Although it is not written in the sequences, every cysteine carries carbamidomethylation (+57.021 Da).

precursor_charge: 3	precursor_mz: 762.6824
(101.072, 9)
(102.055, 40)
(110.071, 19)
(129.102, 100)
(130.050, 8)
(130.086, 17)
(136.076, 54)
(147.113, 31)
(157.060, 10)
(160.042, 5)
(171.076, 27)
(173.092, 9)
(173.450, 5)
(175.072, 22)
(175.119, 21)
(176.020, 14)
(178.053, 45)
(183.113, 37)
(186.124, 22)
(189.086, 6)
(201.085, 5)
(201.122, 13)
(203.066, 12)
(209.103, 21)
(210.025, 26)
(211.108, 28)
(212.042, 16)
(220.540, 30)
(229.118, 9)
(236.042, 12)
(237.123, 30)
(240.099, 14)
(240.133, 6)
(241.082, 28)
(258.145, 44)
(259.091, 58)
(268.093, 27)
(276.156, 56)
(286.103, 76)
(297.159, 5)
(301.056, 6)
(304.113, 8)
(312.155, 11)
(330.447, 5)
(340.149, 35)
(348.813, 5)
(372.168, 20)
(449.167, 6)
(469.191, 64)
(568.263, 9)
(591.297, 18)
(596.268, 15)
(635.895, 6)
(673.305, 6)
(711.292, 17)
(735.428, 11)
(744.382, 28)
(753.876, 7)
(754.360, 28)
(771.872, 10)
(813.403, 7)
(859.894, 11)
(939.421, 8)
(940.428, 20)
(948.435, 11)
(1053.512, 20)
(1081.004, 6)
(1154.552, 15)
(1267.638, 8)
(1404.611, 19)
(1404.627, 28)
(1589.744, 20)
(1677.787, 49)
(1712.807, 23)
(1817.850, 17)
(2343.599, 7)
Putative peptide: [-17.0265]-QVEEVEGKPTEEGHYSIDEK [99%]
Chemical formula: C98H148N24O39
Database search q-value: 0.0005
Matched peaks: y1 = 147.113 | y2 = 276.156 | y5 = 591.297 | y6 = 754.360 | y8 = 948.435 | y12 = 1404.627 | y14 = 1589.744 | y15(2+) = 859.894 | y16 = 1817.850 | b2 = 211.108 | b3 = 340.149 | b4 = 469.191 | b5 = 568.263 | y1-H2O = 129.102 | y1-NH3 = 130.086 | y2-H2O = 258.145 | b17-H2O(2+) = 939.421 | a2 = 183.113 | a3 = 312.155 | immonium Q = 101.072 | immonium E = 102.055 | immonium H = 110.071 | immonium Y = 136.076

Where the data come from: The digesting enzyme was trypsin. Mass spectrometer: Orbitrap Fusion. Note that fragments of known charge are reported as if singly charged.